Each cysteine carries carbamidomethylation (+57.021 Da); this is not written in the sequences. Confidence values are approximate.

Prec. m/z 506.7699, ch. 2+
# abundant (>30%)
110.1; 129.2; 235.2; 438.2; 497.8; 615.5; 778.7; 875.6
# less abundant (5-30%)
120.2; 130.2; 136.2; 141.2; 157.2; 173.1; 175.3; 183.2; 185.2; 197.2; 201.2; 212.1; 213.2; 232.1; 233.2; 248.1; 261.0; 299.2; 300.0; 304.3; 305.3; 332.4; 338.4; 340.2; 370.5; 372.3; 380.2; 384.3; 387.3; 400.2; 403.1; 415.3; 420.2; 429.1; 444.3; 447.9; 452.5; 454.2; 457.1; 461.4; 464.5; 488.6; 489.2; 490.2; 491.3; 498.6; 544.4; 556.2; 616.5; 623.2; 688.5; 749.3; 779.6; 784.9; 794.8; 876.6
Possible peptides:
#1 HPYAGIQAR (high, 99%)
Modified residues: none; Molecular formula: C45H69N15O12; Precursor error: +0.2 ppm; Cleavages seen: 5 of 8; Organism: Deinococcus radiodurans
Peak labels: 136.2 -> imm Y | 175.3 -> y1+ | 235.2 -> b2+ | 438.2 -> y8++ | 497.8 -> prec-H2O++ | 544.4 -> y5+ | 615.5 -> y6+ | 616.5 -> y6+ iso1 | 778.7 -> y7+ | 779.6 -> y7+ iso1 | 875.6 -> y8+ | 876.6 -> y8+ iso1

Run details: Proteins were cut into peptides with trypsin. The spectra were recorded with HCD fragmentation. Fragments were measured at unit resolution, so match them within 0.5 m/z.